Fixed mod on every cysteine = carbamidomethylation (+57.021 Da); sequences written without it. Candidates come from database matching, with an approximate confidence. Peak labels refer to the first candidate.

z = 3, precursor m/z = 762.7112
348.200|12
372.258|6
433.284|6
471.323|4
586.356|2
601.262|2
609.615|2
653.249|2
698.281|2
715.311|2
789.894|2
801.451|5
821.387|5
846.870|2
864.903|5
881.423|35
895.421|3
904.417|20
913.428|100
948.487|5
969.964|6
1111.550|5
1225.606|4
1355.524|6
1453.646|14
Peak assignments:
| m/z | ion |
|---|---|
| 372.258 | y(3) |
| 471.323 | y(4) |
| 586.356 | y(5) |
| 601.262 | internal PSSTNN |
| 801.451 | y(7) |
| 821.387 | y(14) 2+ |
| 864.903 | y(15) 2+ |
| 881.423 | y(16)-CH4SO 2+ |
| 904.417 | y(16)-H2O 2+ |
| 913.428 | y(16) 2+ |
| 948.487 | y(8) |
| 969.964 | y(17) 2+ |
| 1111.550 | y(9) |
| 1225.606 | y(10) |
Proposed peptides:
- LSFIPSSTNNNYM[+15.9949]SQDVKPK (confident, 99%)
Chemical formula: C99H156N26O34S
Precursor error: +5.2 ppm
Explained intensity: 79%
Backbone bonds with an ion: 11 of 19
Observed mass: 2285.112 Da
Order not shown by the fragments: L1-F3, S7-N10, S14-Q15, K18-K20

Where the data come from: The biological source of the sample is Arabidopsis thaliana. Experimental condition: strain: Col-0; time: 2.5 weeks growth; medium: soil, 16 hour photoperiod. Digest: trypsin. Acquired on Q Exactive.